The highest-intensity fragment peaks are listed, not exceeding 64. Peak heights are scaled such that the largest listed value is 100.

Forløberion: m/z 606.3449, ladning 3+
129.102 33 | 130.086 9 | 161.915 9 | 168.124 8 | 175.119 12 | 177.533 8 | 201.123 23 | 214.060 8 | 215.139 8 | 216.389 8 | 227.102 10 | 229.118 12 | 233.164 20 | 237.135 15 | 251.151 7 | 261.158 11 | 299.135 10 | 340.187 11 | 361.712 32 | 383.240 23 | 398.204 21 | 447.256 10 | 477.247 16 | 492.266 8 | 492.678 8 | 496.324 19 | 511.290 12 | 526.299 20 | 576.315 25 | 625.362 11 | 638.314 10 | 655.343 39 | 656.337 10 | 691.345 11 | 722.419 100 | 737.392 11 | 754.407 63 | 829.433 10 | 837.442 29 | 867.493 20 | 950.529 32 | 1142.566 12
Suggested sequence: DLKPSNVLLDPELHVK
Probability correct: 0.99
PTMs: none | Precursor error: +1.9 ppm | Matched intensity: 75% | Bond coverage: 9 of 15 | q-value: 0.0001 | Source protein: Receptor-interacting serine/threonine-protein kinase 3 (RIPK3, Q9Y572) | Location: 142-157 | Stretches of unproven order: D1-L2, K3-N6, H14-K16
Marked peaks:
129.102 33 (y1-H2O) | 130.086 9 (y1-NH3) | 161.915 9 (?) | 168.124 8 (?) | 175.119 12 (?) | 177.533 8 (?) | 201.123 23 (a2) | 214.060 8 (?) | 215.139 8 (?) | 216.389 8 (?) | 227.102 10 (internal PE) | 229.118 12 (b2) | 233.164 20 (?) | 237.135 15 (internal HV) | 251.151 7 (internal LH) | 261.158 11 (?) | 299.135 10 (internal PSN) | 340.187 11 (b3-NH3) | 361.712 32 (y6++) | 383.240 23 (y3) | 398.204 21 (internal PSNV) | 447.256 10 (?) | 477.247 16 (internal PELH) | 492.266 8 (?) | 492.678 8 (?) | 496.324 19 (y4) | 511.290 12 (internal PSNVL) | 526.299 20 (?) | 576.315 25 (internal PELHV) | 625.362 11 (y5) | 638.314 10 (b6-NH3) | 655.343 39 (b6) | 656.337 10 (?) | 691.345 11 (?) | 722.419 100 (y6) | 737.392 11 (?) | 754.407 63 (b7) | 829.433 10 (?) | 837.442 29 (y7) | 867.493 20 (b8) | 950.529 32 (y8) | 1142.566 12 (?)

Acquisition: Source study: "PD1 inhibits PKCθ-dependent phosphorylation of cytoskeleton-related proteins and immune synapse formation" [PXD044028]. Sample from Homo sapiens. The study asks which intracellular pathways PD1 engagement targets in primary human T cells, using phosphoproteomics and PKCθ co-immunoprecipitation. These runs are PKCθ immunoprecipitates from CD4 T cells triggered with TCR-stimulatory beads carrying PDL1 (PD1 triggering) or a control protein (TACI). The sample: material: primary CD4 T cells; extract: anti-PKCθ immunoprecipitation. The protease here was trypsin.